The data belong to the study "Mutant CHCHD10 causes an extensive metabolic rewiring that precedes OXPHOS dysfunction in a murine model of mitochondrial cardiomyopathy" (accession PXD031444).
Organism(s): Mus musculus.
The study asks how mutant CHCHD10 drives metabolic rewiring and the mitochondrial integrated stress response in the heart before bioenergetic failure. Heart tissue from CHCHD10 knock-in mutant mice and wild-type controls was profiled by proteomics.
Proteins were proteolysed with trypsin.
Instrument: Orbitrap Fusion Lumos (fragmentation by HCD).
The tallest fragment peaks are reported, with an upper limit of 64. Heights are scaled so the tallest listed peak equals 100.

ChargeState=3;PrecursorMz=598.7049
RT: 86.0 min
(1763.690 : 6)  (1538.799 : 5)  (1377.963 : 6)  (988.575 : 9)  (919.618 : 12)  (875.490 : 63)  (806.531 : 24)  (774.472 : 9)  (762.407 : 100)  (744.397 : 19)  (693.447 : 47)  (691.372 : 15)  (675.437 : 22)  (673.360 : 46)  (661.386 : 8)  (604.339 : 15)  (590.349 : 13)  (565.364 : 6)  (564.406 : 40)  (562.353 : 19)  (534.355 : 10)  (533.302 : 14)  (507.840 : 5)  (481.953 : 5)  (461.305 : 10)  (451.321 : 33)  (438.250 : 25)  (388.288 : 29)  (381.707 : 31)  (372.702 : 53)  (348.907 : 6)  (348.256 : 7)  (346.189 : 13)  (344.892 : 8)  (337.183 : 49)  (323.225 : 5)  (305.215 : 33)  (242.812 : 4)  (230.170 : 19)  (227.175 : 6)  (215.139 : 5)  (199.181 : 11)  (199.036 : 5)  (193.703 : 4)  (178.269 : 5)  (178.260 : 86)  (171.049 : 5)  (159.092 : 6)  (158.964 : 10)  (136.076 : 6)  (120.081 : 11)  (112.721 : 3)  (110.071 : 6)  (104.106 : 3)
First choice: [+304.2071]-GGGGASALLIEK[+304.2071]L
Conf.: 99%
Mods: a TMTpro tag on the N-terminus and a TMTpro tag on K12
Chemical formula: C68[13C]14H142N16[15N]4O23
Monoisotopic mass: 1793.0908 Da
Precursor error: +1.2 ppm
Share of listed intensity explained: 50%
Cleavages seen: 8 of 12
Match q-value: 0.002
Protein: Acetyl-CoA acetyltransferase, mitochondrial (Acat1, Q8QZT1)
Position in protein: 412-424
Species: Mus musculus
Termini: one end was not made by the enzyme
Fragment assignments:
- 564.406: y2
- 693.447: y3
- 806.531: y4
- 919.618: y5
- 533.302: b4
- 604.339: b5
- 691.372: b6
- 762.407: b7
- 875.490: b8
- 988.575: b9
- 675.437: y3-H2O
- 673.360: b6-H2O
- 744.397: b7-H2O
- 199.181: internal-LL-CO
- 227.175: internal-LL
- 534.355: internal-EK[+304.2071]-CO
- 562.353: internal-EK[+304.2071]
- 305.215: tag ion